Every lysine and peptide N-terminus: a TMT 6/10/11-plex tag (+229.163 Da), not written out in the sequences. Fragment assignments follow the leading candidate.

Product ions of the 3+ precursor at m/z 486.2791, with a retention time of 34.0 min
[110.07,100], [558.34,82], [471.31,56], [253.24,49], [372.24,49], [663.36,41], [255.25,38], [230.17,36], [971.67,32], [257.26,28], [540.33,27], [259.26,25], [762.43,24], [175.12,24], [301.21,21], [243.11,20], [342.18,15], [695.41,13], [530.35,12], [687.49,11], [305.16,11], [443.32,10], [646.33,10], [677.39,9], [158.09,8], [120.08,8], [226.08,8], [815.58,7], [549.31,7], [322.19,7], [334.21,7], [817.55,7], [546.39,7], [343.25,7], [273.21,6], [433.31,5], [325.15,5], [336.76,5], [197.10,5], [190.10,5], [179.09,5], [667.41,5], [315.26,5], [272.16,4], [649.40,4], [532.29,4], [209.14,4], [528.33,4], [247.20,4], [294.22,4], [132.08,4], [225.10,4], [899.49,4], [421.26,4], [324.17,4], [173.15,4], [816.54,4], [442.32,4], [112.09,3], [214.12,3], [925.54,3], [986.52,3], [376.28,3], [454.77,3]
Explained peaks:
y1: 175.12
y2: 322.19
y3: 421.26
y4: 549.31
y5: 663.36
y6: 762.43
y7: 899.49
y8: 986.52
b1: 301.21
b2: 372.24
b3: 471.31
b4: 558.34
b5: 695.41
b7^2: 454.77
y1-NH3: 158.09
y2-NH3: 305.16
y4-NH3: 532.29
y5-NH3: 646.33
b4-H2O: 540.33
b5-H2O: 677.39
a1: 273.21
a3: 443.32
a4: 530.35
a5: 667.41
int(SH-CO): 197.10
int(VN): 214.12
int(SH): 225.10
int(NQ): 243.11
int(VSH): 324.17
int(VNQ): 342.18
immonium H: 110.07
immonium R-NH3: 112.09
immonium F: 120.08
tag ion: 230.17
Sequence: AAVSHVNQVFR
Probability: 99%
Elemental formula: C62[13C]4H106N19[15N]O17; Theoretical neutral mass: 1455.8149 Da; Precursor error: +0.4 ppm; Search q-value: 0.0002; Observed mass: 1455.815 Da

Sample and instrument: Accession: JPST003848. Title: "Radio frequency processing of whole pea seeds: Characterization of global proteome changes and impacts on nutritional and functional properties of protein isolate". organism=Lathyrus oleraceus subsp. oleraceus. Conditions of this sample: material: seed protein isolate. Protein cleavage by trypsin. Mass spectrometer used: Q Exactive.